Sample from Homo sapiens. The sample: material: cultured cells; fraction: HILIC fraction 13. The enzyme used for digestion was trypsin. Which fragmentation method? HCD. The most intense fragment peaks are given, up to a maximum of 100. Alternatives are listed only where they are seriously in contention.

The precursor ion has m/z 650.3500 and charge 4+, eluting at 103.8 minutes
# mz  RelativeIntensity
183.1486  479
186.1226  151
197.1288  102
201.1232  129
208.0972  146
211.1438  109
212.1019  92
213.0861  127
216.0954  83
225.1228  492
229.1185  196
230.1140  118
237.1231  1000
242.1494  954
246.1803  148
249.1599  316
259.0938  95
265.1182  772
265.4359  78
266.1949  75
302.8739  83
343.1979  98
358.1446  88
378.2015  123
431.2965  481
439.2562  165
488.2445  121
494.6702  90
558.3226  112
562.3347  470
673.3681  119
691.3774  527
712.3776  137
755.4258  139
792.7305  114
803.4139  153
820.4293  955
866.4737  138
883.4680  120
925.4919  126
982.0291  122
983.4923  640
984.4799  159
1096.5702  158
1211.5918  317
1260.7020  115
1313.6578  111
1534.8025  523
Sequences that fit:
- IQTYLQ(deam)STKPIIDLYEEMGKVK - more likely than not
- IQTYLQSTKPIIDLYEEMGKVK picked at isotope +1 - less likely
The extra dalton could be deamidation or an isotope peak.
Organism: Homo sapiens | Measured neutral mass: 2597.371 Da
Annotation, taking the likeliest candidate: 183.15: PI-28 internal | 186.12: GK internal | 201.12: ID-28 internal | 211.14: PI internal | 212.10: QT-18 internal | 225.12: b2-17 | 229.12: ID internal | 230.11: QT internal | 237.12: TY-28 internal | 242.15: b2 | 246.18: y2 | 259.09: EE internal | 265.12: TY internal | 343.20: b3 | 378.20: TYL internal | 431.30: y4 | 439.26: PIID internal | 488.24: b4-18 | 562.33: y5 | 673.37: y6-18 | 691.38: y6 | 820.43: y7 | 983.49: y8 | 1096.57: y9 | 1211.59: y10 | 1534.80: y13